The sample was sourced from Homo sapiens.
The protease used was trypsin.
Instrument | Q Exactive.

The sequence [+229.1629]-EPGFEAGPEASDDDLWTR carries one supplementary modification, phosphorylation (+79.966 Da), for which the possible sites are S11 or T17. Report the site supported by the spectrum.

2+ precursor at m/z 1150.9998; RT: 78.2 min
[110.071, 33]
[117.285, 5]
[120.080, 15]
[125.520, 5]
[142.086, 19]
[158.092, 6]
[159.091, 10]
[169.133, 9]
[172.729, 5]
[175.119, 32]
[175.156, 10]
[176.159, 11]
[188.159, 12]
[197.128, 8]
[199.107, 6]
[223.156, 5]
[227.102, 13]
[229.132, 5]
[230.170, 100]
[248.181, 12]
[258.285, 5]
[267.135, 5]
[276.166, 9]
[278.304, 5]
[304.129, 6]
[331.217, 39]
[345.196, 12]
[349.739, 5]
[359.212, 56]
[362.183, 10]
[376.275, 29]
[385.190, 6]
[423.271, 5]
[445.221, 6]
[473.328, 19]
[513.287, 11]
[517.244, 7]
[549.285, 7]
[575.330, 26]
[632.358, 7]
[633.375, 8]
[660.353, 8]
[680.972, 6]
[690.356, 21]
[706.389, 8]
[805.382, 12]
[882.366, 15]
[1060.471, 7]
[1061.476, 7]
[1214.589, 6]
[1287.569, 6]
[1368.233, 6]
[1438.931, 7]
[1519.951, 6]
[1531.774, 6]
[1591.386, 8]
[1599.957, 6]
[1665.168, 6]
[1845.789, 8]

The peptide is [+229.1629]-EPGFEAGPEAS[+79.9663]DDDLWTR, with the modification on S11. A modification at S11 accounts for y4 at 575.330, y5 at 690.356 and y6 at 805.382, whereas one at T17 does not.

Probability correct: 0.99
Matched peaks: 120.080 imm F, 158.092 y1-NH3, 159.091 imm W, 175.119 y1, 230.170 tag ion, 276.166 y2, 331.217 a1, 359.212 b1, 445.221 y3-NH3, 513.287 b3, 575.330 y4, 632.358 a4, 660.353 b4, 690.356 y5, 805.382 y6, 1060.471 y9-H3PO4, 1061.476 y9-H3PO4 13C, 1214.589 b10